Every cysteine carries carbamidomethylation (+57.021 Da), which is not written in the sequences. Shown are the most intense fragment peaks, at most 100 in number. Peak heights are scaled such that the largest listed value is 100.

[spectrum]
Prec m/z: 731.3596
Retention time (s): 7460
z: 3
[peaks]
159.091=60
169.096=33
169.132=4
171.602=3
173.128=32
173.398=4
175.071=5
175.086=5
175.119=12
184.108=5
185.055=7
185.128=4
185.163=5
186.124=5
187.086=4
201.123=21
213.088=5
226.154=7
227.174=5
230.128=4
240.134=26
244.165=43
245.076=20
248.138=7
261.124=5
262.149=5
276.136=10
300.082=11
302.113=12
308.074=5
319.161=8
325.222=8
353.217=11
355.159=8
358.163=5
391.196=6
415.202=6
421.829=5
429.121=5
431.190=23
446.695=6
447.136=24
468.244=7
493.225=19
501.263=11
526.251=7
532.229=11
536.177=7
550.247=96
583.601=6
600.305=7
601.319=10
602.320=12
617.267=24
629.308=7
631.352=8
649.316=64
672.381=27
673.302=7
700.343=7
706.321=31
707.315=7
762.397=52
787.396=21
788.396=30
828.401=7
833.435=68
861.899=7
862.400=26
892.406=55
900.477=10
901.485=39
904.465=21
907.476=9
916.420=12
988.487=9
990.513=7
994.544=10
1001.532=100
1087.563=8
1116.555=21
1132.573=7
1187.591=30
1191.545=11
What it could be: {"M[+15.9949]KPAFDWLADPAALVGSSGDK": 0.99}
Modifications: oxidation on M1; Formula: C98H150N24O31S; Calculated mass: 2191.0620 Da; Mass error: -2.3 ppm; Share of listed intensity explained: 57%
Labelled peaks: 319.161: y3, 493.225: y5, 550.247: y6, 649.316: y7, 762.397: y8, 833.435: y9, 904.465: y10, 1001.532: y11, 501.263: y11++, 1116.555: y12, 1187.591: y13, 276.136: b2, 706.321: b6, 892.406: b7, 1191.545: b10, 532.229: y6-H2O, 828.401: b7-CH4SO, 248.138: a2, 169.096: internal PA, 175.071: internal SS, 185.128: internal LA, 213.088: internal DP, 226.154: internal KP, 240.134: internal PAA, 302.113: internal DW, 353.217: internal PAAL, 355.159: internal ADPA, 431.190: internal PAFD, 159.091: immonium W

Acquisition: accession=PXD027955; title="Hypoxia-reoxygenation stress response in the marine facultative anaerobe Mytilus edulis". Sample: Mytilus edulis. Experimental condition: material: digestive gland mitochondria; extract: phosphoprotein enrichment; treatment: normoxic control. The proteins underwent trypsin digestion. Tandem mass spectra were obtained on Q Exactive.